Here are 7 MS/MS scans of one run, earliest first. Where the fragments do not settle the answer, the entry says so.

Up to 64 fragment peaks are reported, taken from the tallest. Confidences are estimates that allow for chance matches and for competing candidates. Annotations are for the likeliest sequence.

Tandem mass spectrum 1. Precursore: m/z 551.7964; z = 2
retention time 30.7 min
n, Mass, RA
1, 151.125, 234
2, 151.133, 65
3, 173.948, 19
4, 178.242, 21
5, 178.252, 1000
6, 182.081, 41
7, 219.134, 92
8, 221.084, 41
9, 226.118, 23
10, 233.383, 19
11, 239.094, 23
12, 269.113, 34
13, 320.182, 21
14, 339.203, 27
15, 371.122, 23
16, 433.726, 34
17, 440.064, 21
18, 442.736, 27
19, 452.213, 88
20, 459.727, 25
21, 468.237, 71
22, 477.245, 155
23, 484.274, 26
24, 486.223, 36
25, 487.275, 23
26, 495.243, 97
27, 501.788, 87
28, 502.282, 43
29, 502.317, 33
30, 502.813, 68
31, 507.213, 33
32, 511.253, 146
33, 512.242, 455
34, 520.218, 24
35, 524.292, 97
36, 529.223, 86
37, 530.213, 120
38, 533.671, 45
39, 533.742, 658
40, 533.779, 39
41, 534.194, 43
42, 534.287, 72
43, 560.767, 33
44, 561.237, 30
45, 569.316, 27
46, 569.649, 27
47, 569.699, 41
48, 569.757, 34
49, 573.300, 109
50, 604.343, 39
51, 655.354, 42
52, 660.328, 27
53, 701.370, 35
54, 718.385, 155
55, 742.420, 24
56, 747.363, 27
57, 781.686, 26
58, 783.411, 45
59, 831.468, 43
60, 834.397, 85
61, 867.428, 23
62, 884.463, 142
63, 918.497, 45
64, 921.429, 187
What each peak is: 219.13: y2 +SI, 320.18: y3 +T, 604.34: y5 +RQ, 718.39: y6 +N, 831.47: y7 +I, 918.50: y8 +S, 655.35: b6, 783.41: b7 +Q, 884.46: b8 +T, 442.74: b8++, 867.43: b8-NH3, 433.73: b8-H2O++, 477.25: b9-H2O++
Suggested sequence: SPSINRQTSI (prob. 0.99)

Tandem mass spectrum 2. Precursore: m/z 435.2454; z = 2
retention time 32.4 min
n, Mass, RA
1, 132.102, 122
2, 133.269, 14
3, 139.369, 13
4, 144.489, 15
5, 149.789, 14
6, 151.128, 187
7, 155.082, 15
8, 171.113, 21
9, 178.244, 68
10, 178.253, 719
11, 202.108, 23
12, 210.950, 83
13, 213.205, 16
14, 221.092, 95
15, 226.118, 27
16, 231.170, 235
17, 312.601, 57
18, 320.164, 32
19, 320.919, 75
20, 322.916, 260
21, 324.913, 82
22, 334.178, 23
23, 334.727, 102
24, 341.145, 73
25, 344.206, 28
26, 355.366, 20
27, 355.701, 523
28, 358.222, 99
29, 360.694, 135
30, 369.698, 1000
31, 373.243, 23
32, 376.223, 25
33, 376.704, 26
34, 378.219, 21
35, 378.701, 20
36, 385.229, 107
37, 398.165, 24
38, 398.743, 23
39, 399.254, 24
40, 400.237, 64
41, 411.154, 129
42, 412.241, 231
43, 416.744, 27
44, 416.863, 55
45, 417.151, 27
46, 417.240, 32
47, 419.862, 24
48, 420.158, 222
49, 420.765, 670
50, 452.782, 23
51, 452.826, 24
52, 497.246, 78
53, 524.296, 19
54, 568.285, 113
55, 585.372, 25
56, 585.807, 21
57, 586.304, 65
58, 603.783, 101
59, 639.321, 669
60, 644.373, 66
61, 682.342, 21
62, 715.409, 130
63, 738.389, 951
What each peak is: 132.10: y1 +L, 231.17: y2 +V, 373.24: y4 +AA, 644.37: y6 +DR, 715.41: y7 +A, 155.08: b2 +GP, 226.12: b3 +A, 341.15: b4 +D, 497.25: b5 +R, 568.29: b6 +A, 639.32: b7 +A, 320.16: b7++, 738.39: b8 +V, 369.70: b8++, 360.69: b8-H2O++, 171.11: internal-AV
Suggested sequence: GPADRAAVL (prob. 0.99)

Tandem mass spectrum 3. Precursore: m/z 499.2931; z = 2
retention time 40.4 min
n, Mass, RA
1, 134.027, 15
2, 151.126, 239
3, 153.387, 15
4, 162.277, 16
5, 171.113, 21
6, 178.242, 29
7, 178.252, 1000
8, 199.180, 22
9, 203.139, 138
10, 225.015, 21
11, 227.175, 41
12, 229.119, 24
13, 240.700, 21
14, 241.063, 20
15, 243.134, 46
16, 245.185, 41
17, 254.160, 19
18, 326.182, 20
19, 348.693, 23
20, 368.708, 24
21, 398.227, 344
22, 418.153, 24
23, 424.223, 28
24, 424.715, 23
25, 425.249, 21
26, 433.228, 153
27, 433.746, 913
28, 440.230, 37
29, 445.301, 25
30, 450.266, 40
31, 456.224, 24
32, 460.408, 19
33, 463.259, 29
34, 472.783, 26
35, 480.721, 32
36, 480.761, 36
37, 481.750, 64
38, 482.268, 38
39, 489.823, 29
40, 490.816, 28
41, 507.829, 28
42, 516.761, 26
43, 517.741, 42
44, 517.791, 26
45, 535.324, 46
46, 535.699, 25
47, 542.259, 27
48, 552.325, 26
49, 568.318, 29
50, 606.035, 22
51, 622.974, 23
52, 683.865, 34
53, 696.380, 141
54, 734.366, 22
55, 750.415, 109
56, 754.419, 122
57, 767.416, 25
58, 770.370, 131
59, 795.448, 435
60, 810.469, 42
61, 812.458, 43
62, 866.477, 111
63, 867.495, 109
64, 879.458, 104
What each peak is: 203.14: y2 +AL, 254.16: b2 +RP, 568.32: b6, 696.38: b8 +GA, 348.69: b8++, 795.45: b9 +V, 398.23: b9++, 866.48: b10 +A, 433.75: b10++
Suggested sequence: RPTGGVGAVAL (prob. 0.80)

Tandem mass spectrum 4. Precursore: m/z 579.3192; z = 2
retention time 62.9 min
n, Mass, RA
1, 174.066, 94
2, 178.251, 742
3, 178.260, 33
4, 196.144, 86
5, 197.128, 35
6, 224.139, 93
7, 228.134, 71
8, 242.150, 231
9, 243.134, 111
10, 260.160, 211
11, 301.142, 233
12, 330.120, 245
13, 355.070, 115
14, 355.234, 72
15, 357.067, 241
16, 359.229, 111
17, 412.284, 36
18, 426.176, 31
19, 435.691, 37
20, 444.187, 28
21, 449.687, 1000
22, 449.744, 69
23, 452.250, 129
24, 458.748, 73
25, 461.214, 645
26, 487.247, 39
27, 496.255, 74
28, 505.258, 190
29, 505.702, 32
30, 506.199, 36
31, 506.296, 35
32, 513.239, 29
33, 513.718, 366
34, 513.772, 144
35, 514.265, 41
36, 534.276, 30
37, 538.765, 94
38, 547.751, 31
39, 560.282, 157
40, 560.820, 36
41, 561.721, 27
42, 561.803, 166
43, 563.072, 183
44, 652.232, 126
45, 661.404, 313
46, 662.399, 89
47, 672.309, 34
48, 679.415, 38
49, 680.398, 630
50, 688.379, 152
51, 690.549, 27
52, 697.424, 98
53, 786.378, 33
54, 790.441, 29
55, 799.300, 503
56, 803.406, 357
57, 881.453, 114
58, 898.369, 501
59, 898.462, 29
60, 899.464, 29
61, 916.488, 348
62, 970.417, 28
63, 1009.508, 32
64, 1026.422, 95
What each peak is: no ion series assigned
Suggested sequence: unidentified

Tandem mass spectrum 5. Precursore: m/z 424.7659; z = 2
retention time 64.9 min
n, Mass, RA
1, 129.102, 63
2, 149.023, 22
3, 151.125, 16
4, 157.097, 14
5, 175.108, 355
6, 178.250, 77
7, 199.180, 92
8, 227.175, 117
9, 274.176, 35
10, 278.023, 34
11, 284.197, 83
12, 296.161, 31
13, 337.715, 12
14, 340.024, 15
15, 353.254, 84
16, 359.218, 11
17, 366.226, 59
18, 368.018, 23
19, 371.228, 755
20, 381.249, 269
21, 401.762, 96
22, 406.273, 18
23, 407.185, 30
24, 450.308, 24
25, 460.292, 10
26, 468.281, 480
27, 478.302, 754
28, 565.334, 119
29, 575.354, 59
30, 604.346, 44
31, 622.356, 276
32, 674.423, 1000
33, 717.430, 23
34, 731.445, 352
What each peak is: 175.11: y2 +GV, 274.18: y3 +V, 371.23: y4 +P, 468.28: y5 +P, 565.33: y6 +P, 622.36: y7 +G, 227.18: b2 +LL, 284.20: b3 +G, 381.25: b4 +P, 478.30: b5 +P, 575.35: b6 +P, 674.42: b7 +V, 731.45: b8 +G, 157.10: y2-H2O, 460.29: b5-H2O, 199.18: a2, 353.25: a4, 450.31: a5
Suggested sequence: LLGPPPVGV (prob. 0.99)

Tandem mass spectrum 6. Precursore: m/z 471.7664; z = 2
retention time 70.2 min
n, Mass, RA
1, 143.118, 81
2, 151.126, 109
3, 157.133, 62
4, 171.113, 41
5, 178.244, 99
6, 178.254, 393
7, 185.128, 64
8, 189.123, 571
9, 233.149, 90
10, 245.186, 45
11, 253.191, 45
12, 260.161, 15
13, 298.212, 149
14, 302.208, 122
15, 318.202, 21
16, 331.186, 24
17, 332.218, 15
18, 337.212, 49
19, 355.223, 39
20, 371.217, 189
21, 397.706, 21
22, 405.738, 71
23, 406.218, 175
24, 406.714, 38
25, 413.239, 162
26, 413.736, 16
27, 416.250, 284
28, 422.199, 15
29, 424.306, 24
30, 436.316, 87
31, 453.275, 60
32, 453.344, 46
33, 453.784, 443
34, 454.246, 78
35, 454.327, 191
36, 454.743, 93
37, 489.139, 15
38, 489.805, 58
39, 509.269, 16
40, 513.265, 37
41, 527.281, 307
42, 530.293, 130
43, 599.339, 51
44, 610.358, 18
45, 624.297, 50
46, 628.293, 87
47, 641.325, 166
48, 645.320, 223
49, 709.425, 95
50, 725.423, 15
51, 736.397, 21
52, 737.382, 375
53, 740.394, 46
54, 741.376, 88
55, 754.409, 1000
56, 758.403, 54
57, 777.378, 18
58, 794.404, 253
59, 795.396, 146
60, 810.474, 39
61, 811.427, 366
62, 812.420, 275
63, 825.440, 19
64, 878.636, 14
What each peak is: 189.12: y2 +GL, 302.21: y3 +I, 416.25: y4 +N, 530.29: y5 +N, 645.32: y6 +D, 758.40: y7 +L, 185.13: b2 +AL, 298.21: b3 +L, 413.24: b4 +D, 527.28: b5 +N, 641.33: b6 +N, 754.41: b7 +I, 811.43: b8 +G, 171.11: y2-H2O, 513.27: y5-NH3, 628.29: y6-NH3, 740.39: y7-H2O, 741.38: y7-NH3, 509.27: b5-H2O, 624.30: b6-NH3, 736.40: b7-H2O, 737.38: b7-NH3, 794.40: b8-NH3, 157.13: a2
Suggested sequence: ALLDNNIGL (prob. 0.99)

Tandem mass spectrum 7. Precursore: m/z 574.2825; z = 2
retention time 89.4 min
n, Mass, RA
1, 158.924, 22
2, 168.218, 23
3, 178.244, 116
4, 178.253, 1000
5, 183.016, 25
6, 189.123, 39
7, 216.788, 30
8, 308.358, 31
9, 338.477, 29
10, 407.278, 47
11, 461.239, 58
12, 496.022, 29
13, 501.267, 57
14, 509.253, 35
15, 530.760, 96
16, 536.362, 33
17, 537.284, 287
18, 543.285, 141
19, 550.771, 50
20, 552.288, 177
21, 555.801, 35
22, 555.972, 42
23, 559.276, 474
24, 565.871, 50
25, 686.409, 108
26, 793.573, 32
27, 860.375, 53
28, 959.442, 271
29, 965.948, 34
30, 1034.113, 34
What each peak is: no ion series assigned
Suggested sequence: unassigned

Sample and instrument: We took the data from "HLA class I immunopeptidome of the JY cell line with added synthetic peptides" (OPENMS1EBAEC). This one is from Homo sapiens. Experimental condition: strain: JY cell line. Keep in mind that nobody digested this sample with a protease before measuring it. The spectra were recorded with CID fragmentation.